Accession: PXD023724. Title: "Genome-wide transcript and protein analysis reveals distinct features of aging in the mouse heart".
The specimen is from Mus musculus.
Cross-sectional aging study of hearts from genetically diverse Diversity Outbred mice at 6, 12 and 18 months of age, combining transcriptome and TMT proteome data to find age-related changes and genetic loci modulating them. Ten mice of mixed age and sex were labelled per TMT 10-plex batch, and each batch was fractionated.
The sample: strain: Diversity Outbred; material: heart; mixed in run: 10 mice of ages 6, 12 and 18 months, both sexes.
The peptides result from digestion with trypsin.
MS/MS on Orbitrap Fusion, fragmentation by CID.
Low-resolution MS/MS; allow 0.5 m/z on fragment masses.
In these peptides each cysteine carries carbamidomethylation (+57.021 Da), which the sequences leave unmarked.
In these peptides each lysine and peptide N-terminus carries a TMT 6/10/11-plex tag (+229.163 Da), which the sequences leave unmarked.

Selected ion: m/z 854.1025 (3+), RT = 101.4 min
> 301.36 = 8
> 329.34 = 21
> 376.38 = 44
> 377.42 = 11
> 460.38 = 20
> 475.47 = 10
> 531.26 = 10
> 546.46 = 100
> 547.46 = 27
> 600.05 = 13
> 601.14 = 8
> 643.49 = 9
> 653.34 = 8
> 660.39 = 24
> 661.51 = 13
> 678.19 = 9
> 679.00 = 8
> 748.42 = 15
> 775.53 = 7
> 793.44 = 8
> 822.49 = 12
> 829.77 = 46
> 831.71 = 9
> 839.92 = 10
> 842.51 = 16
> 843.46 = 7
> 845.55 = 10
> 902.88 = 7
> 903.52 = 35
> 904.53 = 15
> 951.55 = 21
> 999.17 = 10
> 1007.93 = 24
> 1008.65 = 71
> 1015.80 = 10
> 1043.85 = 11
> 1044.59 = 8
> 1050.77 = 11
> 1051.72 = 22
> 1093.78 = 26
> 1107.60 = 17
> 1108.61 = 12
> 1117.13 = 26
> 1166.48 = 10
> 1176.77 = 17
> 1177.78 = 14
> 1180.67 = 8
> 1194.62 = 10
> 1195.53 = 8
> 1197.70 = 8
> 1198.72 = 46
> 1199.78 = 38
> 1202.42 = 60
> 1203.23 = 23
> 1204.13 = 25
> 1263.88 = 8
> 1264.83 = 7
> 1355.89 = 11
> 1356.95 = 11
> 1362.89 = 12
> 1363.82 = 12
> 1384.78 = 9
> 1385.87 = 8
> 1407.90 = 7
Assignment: VMAENEFGVGVPTETSDAVK and a sodium ion in place of a proton (+21.982 Da), position not fixed by the fragments [90%]
Explained peaks: 301.36 [a_1], 329.34 [b_1], 376.38 [y_1], 377.42 [y_1 iso1], 460.38 [b_2], 475.47 [y_2], 531.26 [b_3], 546.46 [y_3], 547.46 [y_3 iso1], 600.05 [y_9++], 643.49 [y_4-H2O], 660.39 [b_4], 661.51 [y_4], 678.19 [y_11++], 748.42 [y_5], 829.77 [y_14++], 903.52 [b_6], 904.53 [b_6 iso1], 999.17 [b_17-H2O++], 1007.93 [b_17++], 1015.80 [y_17++], 1043.85 [b_18++], 1107.60 [b_8], 1108.61 [b_8 iso1], 1180.67 [y_9-H2O], 1198.72 [y_9], 1199.78 [y_9 iso1], 1362.89 [b_11], 1363.82 [b_11 iso1]